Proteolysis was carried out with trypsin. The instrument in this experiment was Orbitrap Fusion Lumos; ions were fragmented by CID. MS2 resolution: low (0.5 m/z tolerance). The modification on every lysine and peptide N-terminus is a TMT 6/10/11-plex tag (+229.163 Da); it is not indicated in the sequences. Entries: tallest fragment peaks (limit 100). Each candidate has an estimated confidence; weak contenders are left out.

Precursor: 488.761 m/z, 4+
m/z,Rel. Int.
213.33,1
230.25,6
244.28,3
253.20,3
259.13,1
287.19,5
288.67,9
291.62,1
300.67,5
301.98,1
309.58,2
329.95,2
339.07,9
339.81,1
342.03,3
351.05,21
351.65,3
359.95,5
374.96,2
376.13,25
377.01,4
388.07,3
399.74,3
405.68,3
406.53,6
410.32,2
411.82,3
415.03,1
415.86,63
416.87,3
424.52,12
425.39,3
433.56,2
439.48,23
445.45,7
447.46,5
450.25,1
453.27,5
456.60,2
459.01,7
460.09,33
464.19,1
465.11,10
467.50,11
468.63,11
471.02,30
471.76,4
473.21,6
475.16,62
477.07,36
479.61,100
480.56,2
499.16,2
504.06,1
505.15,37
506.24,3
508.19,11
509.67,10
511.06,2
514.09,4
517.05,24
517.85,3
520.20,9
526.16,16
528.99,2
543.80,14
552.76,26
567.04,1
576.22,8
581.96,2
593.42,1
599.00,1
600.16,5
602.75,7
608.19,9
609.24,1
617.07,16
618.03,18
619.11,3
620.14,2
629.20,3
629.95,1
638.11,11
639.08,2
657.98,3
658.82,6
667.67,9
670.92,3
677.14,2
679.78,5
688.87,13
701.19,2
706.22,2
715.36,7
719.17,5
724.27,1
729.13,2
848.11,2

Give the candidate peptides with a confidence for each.
  GETTTEAVDAATAEK - secure

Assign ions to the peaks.
| m/z | ion |
|---|---|
| 376.13 | y1 +K |
| 505.15 | y2 +E |
| 576.22 | y3 +A |
| 288.67 | y3++ |
| 339.07 | y4++ +T |
| 467.50 | y7++ +DAA |
| 552.76 | y9++ +AV |
| 617.07 | y10++ +E |
| 667.67 | y11++ +T |
| 618.03 | b4 |
| 719.17 | b5 +T |
| 424.52 | b6++ +E |
| 460.09 | b7++ +A |
| 509.67 | b8++ +V |
| 638.11 | b11++ +DAA |
| 688.87 | b12++ +T |
| 508.19 | y8-H2O++ |
| 543.80 | y9-H2O++ |
| 608.19 | y10-H2O++ |
| 600.16 | b4-H2O |
| 701.19 | b5-H2O |
| 388.07 | a2 |
| 517.05 | b3 or y8++ |
| 377.01 | y1 isotope |
| 506.24 | y2 isotope |
| 619.11 | b4 isotope |

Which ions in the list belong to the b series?
b4, b5, b6, b7, b8, b11 and b12.

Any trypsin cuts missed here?
No, none.